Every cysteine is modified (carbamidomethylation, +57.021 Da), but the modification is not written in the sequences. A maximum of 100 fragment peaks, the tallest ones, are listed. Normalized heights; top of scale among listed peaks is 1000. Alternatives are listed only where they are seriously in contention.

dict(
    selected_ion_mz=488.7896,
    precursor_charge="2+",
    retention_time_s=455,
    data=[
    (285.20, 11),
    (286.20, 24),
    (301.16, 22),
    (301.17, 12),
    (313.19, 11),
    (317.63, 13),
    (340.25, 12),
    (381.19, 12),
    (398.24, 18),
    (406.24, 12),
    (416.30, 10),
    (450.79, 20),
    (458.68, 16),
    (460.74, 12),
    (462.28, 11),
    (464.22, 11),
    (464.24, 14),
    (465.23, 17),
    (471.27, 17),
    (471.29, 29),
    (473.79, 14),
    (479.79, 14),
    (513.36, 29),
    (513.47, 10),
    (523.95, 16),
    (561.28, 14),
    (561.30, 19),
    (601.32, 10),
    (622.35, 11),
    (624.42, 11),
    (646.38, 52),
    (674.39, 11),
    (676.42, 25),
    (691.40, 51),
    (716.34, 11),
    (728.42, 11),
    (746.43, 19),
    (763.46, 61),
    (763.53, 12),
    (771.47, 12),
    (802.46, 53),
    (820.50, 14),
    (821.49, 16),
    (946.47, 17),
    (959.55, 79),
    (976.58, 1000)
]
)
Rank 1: GRSYPIKR
Estimated probability: 0.90
Theoretical neutral mass: 975.5614 Da | Intensity explained: 13% | Bonds covered: 5 of 7 | Protein match: Large ribosomal subunit protein uL22c (rpl22, P56795) | Protein positions: 101-108
Peak labels: 763.46 y6, 802.46 b7, 676.42 y5, 301.16 b3, 746.43 y6-NH3, 479.79 precursor-H2O^2, 561.28 b5, 464.22 b4, 285.20 y2-H2O, 416.30 y3

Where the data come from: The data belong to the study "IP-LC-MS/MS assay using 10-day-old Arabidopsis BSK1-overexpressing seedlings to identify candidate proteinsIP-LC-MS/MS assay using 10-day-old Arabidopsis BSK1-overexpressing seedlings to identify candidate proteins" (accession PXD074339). Source organism: Arabidopsis thaliana. Recorded for this sample: material: seedlings; time: 10 days; extract: anti-GFP immunoprecipitation. The proteins had been digested by trypsin. Fragmentation was carried out by CID, with timsTOF Pro as the instrument.